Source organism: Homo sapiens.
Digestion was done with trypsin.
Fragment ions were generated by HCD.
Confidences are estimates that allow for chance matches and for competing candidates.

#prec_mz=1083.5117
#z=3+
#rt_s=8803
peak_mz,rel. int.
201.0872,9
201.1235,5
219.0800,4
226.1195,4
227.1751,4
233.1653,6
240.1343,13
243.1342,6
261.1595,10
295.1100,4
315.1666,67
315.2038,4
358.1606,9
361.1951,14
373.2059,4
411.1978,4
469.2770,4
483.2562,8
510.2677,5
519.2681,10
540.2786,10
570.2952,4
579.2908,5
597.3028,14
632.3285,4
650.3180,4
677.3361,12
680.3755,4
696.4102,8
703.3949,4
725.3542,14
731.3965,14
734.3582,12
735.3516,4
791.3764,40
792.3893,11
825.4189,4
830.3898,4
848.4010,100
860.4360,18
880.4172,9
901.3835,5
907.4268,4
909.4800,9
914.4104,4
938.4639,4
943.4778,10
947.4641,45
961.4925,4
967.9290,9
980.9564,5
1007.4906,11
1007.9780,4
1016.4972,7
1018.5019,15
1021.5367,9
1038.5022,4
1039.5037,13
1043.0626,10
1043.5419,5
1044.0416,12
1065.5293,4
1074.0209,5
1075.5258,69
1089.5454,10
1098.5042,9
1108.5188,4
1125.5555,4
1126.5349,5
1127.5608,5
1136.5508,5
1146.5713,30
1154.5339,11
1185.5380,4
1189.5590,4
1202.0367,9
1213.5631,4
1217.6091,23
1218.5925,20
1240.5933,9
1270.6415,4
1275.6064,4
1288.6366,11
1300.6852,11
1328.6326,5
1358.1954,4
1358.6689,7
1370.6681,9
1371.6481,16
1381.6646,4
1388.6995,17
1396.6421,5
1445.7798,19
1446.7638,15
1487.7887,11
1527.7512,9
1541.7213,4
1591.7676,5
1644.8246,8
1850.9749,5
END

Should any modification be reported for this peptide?
Yes, report deamidation on Q4.

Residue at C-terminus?
R = arginine.

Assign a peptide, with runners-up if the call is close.
FLLQ(+0.98)EVETQEGLGDAEAEAAAGAVGGGGTSAWR
How sure: 0.99
Competing matches: nothing close

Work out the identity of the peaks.
848.4010 y9, 1075.5258 y12, 947.4641 y10, 791.3764 y8, 1146.5713 y13, 1217.6091 y14, 1218.5925 b10, 860.4360 b7, 1388.6995 b12, 1371.6481 b12-NH3, 1018.5019 y11, 731.3965 b6, 361.1951 y2, 677.3361 y6, 734.3582 y7, 1288.6366 y15, 261.1595 b2, 943.4778 b8-H2O, 519.2681 y4, 1089.5454 b9, 201.0872 AE internal, 358.1606 Q(+0.98)EV internal, 1370.6681 b12-H2O, 233.1653 a2, 243.1342 LQ(+0.98) internal, 830.3898 y9-H2O, 961.4925 b8, 632.3285 b5, 1275.6064 b11, 1270.6415 y15-H2O, 227.1751 LL internal